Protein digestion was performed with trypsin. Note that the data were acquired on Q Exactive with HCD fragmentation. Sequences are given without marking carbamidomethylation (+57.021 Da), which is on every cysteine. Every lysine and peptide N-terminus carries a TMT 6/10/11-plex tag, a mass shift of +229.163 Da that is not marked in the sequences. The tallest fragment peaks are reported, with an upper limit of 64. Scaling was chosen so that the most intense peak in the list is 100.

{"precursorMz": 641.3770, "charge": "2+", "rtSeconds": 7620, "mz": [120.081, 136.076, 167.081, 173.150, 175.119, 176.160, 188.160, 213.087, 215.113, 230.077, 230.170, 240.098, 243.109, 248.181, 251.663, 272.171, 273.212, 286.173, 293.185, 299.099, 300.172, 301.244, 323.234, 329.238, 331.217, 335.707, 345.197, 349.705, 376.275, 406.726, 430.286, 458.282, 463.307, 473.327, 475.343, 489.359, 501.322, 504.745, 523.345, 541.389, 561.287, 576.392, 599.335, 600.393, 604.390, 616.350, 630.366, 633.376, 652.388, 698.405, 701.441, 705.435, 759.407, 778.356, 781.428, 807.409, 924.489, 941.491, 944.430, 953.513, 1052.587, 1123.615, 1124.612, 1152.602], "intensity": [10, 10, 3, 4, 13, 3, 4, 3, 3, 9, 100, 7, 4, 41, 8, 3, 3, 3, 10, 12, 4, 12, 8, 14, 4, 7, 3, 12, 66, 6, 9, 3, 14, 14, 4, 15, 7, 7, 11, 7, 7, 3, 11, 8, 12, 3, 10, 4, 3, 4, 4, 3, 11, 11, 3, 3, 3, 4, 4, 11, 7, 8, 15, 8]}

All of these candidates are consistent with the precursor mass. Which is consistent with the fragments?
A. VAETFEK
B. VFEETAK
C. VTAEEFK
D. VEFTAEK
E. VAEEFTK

Choice C, VTAEEFK.

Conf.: 0.99
What each peak is: {"120.081": "Imm-F", "230.170": "tag ion", "301.244": "a1", "329.238": "b1", "376.275": "y1", "430.286": "b2", "473.327": "a3", "501.322": "b3", "523.345": "y2", "630.366": "b4", "652.388": "y3", "759.407": "b5", "781.428": "y4", "953.513": "y6"}